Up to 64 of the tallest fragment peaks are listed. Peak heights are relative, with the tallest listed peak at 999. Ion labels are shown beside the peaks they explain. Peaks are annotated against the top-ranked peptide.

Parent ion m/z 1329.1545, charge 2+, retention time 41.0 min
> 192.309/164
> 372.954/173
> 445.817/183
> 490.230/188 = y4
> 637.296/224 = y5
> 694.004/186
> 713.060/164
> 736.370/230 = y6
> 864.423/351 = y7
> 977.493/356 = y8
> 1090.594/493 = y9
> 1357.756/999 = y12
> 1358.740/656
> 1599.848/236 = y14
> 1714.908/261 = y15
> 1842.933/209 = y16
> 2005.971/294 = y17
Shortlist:
1. SQTFSTYQDNQPAVLIQVFEGER 0.99
Modifications: none; Molecular formula: C117H177N31O40; Precursor mass error: +6.6 ppm; Backbone bonds with an ion: 11 of 22; Observed mass: 2656.294 Da

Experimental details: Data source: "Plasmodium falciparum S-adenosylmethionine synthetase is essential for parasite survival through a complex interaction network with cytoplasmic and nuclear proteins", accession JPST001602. Sample conditions: organism: Plasmodium falciparum; strain: NF54; extract: streptavidin pull-down of biotinylated proteins; method: nanoLC-MS/MS Orbitrap Exploris 480 DDA positive mode. Proteins were cut into peptides with trypsin. MS2 fragmentation method: HCD.